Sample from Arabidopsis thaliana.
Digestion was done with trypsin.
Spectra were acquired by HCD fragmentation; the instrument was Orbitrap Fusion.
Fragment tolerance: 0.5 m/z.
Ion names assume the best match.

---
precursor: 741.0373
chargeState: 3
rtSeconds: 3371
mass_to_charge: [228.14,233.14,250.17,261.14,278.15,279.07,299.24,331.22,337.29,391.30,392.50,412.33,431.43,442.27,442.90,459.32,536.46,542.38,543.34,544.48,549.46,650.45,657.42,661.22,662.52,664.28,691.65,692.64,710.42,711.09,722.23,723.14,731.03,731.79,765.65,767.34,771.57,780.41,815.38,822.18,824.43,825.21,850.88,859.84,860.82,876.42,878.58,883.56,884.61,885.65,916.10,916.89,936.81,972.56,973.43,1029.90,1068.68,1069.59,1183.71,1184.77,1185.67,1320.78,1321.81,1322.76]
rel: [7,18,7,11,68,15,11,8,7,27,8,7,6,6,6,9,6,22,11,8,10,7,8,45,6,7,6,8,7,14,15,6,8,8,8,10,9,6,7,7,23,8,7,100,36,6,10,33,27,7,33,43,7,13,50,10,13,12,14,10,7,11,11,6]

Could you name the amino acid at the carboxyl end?
The residue is arginine (R).

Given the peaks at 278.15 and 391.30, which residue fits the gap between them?
The step is 113.15; leucine or isoleucine (L/I) has residue mass 113.08 and matches it.

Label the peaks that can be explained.
542.38 → y_4
657.42 → y_5 +D
883.56 → y_7 +PE
442.27 → y_7^2
1068.68 → y_9 +GK
1183.71 → y_10 +D
1320.78 → y_11 +H
661.22 → y_11^2
710.42 → y_12^2 +V
767.34 → y_13^2 +I
859.84 → y_15^2 +AN
916.10 → y_16^2 +I
972.56 → y_17^2 +L
1029.90 → y_18^2 +N
278.15 → b_2 +YN
391.30 → b_3 +L
261.14 → b_2-17
250.17 → a_2
1184.77 → y_10+i
1321.81 → y_11+i

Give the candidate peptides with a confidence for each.
YNLIANIVHDGKPEDGYFR [99%]

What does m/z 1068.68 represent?
m/z 1068.68 represents y_9, namely the last 9 residues (GKPEDGYFR), charge 1+.